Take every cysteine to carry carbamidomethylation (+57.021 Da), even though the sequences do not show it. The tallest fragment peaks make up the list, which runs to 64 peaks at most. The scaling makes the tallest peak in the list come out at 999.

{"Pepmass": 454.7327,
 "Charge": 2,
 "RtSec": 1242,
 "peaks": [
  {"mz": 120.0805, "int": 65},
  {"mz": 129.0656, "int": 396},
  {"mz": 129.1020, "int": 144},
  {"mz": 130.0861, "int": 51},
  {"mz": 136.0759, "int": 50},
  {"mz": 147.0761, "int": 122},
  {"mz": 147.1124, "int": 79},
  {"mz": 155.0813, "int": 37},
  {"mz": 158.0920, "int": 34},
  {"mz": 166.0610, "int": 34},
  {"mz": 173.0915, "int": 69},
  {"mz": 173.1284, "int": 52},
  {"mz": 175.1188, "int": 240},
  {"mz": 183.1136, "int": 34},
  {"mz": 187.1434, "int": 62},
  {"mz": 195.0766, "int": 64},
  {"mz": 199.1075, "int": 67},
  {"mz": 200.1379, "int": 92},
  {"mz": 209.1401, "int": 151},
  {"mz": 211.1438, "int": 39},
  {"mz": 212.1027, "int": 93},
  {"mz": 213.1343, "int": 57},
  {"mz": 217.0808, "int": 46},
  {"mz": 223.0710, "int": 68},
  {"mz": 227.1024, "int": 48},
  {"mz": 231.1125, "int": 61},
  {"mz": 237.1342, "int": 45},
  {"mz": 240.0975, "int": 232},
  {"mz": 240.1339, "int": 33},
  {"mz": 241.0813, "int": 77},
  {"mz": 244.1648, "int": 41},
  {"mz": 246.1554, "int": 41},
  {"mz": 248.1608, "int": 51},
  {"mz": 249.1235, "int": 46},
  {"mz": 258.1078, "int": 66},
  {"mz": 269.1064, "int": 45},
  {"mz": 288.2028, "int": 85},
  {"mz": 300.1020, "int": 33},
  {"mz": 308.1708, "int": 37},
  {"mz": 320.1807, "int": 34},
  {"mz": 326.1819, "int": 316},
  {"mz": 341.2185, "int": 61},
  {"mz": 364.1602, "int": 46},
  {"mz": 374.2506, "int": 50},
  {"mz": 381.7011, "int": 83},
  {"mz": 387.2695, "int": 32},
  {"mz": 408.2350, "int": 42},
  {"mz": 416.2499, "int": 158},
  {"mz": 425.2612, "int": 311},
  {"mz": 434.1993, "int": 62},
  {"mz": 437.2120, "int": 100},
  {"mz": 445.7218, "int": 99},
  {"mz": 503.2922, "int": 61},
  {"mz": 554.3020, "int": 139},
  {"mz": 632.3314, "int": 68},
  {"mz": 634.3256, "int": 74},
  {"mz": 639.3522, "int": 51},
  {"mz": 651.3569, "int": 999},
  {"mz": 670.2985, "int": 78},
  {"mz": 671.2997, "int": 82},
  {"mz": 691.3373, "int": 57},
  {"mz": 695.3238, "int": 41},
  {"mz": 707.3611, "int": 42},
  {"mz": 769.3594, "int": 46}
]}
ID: EQPEHLR (95%)
Modifications: none; Monoisotopic mass: 907.4512 Da; Share of listed intensity explained: 46%; Residues whose order the peaks leave open: E1-Q2
Fragment matches: y1 at 175.1188; y2 at 288.2028; y3 at 425.2612; y4 at 554.3020; y5 at 651.3569; y5²⁺ at 326.1819; b2 at 258.1078; y1-NH3 at 158.0920; y3-NH3 at 408.2350; y5-NH3 at 634.3256; y6-NH3²⁺ at 381.7011; b2-H2O at 240.0975; b2-NH3 at 241.0813; internal PE-CO at 199.1075; internal PE at 227.1024; internal PEH at 364.1602

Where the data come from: The digest was prepared with trypsin. Instrument = Q Exactive; fragmentation = HCD.